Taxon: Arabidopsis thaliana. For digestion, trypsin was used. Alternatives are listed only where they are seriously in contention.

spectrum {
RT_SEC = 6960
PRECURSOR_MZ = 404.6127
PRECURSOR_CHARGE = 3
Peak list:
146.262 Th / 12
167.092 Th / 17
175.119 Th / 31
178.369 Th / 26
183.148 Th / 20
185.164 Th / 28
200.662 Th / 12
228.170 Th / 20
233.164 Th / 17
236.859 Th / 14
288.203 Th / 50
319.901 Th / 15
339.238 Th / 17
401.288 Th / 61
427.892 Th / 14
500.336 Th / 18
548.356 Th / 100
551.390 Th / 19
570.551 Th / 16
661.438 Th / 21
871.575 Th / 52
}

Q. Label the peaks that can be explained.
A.
175.119	y1
288.203	y2
401.288	y3
548.356	y4
661.438	y5
871.575	y7
500.336	y8^2+
551.390	b5
185.164	a2
228.170	VK internal
339.238	KPL internal

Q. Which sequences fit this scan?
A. IVKPLLFLLR
P(correct): 99%
Other contenders: none in contention

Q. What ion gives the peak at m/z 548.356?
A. The ion y4 gives the peak at m/z 548.356; it corresponds to the last 4 residues (FLLR), charge 1+.

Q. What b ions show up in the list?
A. b5.